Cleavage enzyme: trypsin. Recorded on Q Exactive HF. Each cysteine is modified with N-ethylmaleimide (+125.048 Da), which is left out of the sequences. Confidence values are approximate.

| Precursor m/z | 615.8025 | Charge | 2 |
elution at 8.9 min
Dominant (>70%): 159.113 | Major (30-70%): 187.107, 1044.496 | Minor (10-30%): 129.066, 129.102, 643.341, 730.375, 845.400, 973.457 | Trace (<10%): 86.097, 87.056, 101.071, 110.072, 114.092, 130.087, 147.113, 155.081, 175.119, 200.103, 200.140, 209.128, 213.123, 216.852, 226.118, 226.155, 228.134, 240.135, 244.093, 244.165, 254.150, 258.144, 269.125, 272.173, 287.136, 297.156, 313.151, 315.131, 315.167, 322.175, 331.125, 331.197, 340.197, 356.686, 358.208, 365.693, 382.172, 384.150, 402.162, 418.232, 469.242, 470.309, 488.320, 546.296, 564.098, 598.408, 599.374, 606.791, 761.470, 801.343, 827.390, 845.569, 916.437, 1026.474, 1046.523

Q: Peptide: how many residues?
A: The peptide is 13 residues long.

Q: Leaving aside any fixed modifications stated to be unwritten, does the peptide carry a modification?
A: Negative.

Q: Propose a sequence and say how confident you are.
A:
* SVAGADSPQSSPK (0.99)

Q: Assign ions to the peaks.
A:
147.113	y1
244.165	y2
331.197	y3
418.232	y4
546.296	y5
643.341	y6
322.175	y6++
730.375	y7
365.693	y7++
845.400	y8
916.437	y9
973.457	y10
1044.496	y11
187.107	b2
258.144	b3
315.167	b4
129.102	y1-H2O
130.087	y1-NH3
226.155	y2-H2O
356.686	y7-H2O++
827.390	y8-H2O
1026.474	y11-H2O
240.135	b3-H2O
297.156	b4-H2O
159.113	a2
606.791	parent-H2O++
129.066	internal AG
200.103	internal AGA
226.118	internal PQ
228.134	internal VAG
244.093	internal GAD
313.151	internal SPQ
315.131	internal AGAD
331.125	internal GADS
101.071	Q immonium